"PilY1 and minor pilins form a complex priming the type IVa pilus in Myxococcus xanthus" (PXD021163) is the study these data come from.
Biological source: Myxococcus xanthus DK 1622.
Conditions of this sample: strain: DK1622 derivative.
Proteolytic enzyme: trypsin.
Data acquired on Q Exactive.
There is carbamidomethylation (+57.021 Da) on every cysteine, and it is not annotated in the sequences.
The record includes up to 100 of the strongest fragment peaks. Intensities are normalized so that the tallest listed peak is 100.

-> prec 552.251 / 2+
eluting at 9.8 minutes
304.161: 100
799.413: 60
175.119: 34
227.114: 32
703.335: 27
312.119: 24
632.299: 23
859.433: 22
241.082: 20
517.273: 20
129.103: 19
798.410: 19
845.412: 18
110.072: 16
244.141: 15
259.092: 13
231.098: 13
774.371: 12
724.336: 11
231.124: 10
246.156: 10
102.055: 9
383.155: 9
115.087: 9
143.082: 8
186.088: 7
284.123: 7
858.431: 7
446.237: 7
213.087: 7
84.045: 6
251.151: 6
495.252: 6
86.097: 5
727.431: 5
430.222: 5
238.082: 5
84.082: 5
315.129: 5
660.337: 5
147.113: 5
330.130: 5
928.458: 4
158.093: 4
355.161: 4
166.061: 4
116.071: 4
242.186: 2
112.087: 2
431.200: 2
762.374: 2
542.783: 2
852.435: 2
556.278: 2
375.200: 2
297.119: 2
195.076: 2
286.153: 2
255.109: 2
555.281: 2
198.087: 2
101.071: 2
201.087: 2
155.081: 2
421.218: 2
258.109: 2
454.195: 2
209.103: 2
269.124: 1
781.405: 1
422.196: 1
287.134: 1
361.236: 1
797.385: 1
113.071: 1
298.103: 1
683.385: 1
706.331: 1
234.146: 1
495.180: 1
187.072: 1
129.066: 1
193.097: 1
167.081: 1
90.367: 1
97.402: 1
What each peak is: 175.119 is y1+ +R, 246.156 is y2+ +A, 375.200 is y3+ +E, 446.237 is y4+ +A, 517.273 is y5+ +A, 632.299 is y6+ +D, 703.335 is y7+ +A, 774.371 is y8+ +A, 845.412 is y9+ +A, 259.092 is b2+ +EE, 330.130 is b3+ +A, 158.093 is y1-NH3+, 241.082 is b2-H2O+, 312.119 is b3-H2O+, 383.155 is b4-H2O+, 454.195 is b5-H2O+, 102.055 is a1+, 231.098 is a2+, 258.109 is AAD internal, 84.045 is immonium E-H2O, 112.087 is immonium R-NH3
Peptide: EEAAADAAEAR, 0.99
Modified residues: none | Matched intensity: 36% | Cleavages seen: 9 of 10 | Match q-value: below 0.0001 | Protein match: Integration host factor subunit alpha (ihfA, Q1D6D8) | Order taken from the database: none